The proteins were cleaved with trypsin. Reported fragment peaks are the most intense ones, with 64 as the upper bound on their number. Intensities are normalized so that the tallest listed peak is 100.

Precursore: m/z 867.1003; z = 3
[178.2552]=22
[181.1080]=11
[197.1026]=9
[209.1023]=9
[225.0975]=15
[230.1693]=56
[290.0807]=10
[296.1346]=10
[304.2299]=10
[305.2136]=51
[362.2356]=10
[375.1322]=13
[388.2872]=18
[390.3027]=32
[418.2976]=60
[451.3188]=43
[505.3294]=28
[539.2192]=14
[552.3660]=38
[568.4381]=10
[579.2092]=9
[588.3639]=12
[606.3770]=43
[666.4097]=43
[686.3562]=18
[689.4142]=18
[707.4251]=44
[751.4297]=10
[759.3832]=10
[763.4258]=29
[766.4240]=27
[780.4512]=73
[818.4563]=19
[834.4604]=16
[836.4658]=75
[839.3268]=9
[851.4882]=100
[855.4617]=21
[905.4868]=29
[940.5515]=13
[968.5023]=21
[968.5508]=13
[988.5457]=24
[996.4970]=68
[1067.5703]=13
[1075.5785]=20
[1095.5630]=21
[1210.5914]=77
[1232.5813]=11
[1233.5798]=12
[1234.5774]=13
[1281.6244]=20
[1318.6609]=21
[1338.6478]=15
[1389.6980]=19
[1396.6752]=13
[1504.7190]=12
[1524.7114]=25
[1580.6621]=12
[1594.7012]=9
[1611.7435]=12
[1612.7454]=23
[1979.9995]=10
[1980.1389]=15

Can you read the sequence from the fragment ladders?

Precursor: m/z 867.1003; charge: 3+; neutral mass: 2598.279 Da.

Start at 19.018 (water plus a proton) and follow the y series from the C-terminus:
y1 451.3188: +432.3010 = K(+304.21)
y2 552.3660: +101.0472 = T
y3 666.4097: +114.0437 = N
y4 780.4512: +114.0415 = N
y5 851.4882: +71.0370 = A
y6 988.5457: +137.0575 = H
y7 1075.5785: +87.0328 = S
y? 1318.6609: +243.0824 = a gap that may be D + Q, or E + N, or G + W (this step gives no order)
y? 1389.6980: +71.0371 = A
y? 1504.7190: +115.0210 = D
End of the y ladder to MH+: 1094.57 = an open gap

b series read N-terminus first; origin at a proton (1.007):
b1 418.2976: +417.2903 = L/I with the terminal +304.21
b2 505.3294: +87.0318 = S
b3 606.3770: +101.0476 = T
b4 707.4251: +101.0481 = T
b5 836.4658: +129.0407 = E
b6 996.4970: +160.0312 = C(+57.02)
b7 1095.5630: +99.0660 = V
b8 1210.5914: +115.0284 = D
b9 1281.6244: +71.0330 = A
b10 1338.6478: +57.0234 = G
b? 1524.7114: +186.0636 = a gap that may be W, or A + D, or E + G (this step gives no order)
b? 1611.7435: +87.0321 = S

Result: [TMTpro]-LSTTEC[Carbamidomethyl]VDAG[186.0636]SHANNTK[TMTpro], incomplete where a mass is shown. Mass does not tell L from I, so L stands for either.

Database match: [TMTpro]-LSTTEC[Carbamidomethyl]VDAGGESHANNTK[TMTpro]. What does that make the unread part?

GE accounts for the 186.0636 gap (calc. 186.064).
The peptide's calculated mass is 2598.284 Da.

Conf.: confident
Matched peaks: y5 (851.49) | b8 (1210.59) | b5 (836.47) | y4 (780.45) | b6 (996.50) | b1 (418.30) | tag ion (305.21) | b4 (707.43) | b3 (606.38) | y1 (451.32) | y3 (666.41) | y2 (552.37) | a1 (390.30) | y4-NH3 (763.43) | b2 (505.33) | b12 (1524.71) | y6 (988.55) | y10 (1318.66) | a6 (968.50) | b7 (1095.56) | b9 (1281.62) | y7 (1075.58) | b5-H2O (818.46) | y11 (1389.70) | b4-H2O (689.41) | y5-NH3 (834.46) | internal SH (225.10) | b10 (1338.65) | a7 (1067.57) | internal C[Carbamidomethyl]VD (375.13) | y12 (1504.72) | b3-H2O (588.36) | b13 (1611.74) | internal HA-CO (181.11) | internal SHA (296.13) | internal EC[Carbamidomethyl] (290.08) | internal HA (209.10) | internal SH-CO (197.10)